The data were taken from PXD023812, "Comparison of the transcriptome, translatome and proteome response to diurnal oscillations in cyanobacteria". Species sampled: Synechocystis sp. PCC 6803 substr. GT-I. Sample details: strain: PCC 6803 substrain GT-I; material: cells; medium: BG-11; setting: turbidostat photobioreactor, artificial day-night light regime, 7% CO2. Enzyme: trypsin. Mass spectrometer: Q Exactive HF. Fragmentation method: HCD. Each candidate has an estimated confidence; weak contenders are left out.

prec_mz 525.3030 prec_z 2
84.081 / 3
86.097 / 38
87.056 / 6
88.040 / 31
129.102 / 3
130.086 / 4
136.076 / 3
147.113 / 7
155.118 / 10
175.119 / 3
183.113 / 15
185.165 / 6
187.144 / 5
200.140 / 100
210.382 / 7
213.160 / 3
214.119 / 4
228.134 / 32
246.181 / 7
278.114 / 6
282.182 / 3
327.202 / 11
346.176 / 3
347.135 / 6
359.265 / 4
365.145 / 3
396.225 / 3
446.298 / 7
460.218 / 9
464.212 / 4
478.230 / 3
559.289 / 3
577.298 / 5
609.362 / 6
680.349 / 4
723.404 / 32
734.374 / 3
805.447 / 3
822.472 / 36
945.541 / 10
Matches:
1. NLVNYSLVK (99%)
PTMs: none
Molecular formula: C48H80N12O14
Calculated monoisotopic mass: 1048.5917 Da
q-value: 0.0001
Protein match: Sll0224 protein (sll0224, P72707)
Residues: 237-245
Protein's organism: Synechocystis sp.
Neutral mass: 1048.591 Da
Order taken from the database: N1-L2
Peak labels:
m/z 147.113: y1
m/z 246.181: y2
m/z 359.265: y3
m/z 446.298: y4
m/z 609.362: y5
m/z 723.404: y6
m/z 822.472: y7
m/z 228.134: b2
m/z 327.202: b3
m/z 129.102: y1-H2O
m/z 130.086: y1-NH3
m/z 805.447: y7-NH3
m/z 87.056: a1
m/z 200.140: a2
m/z 185.165: int(LV-CO)
m/z 213.160: int(LV)
m/z 214.119: int(VN)
m/z 278.114: int(NY)
m/z 347.135: int(NYS-H2O)
m/z 365.145: int(NYS)
m/z 464.212: int(VNYS)
m/z 478.230: int(NYSL)
m/z 84.081: Imm-K-NH3
m/z 86.097: Imm-L/I
m/z 136.076: Imm-Y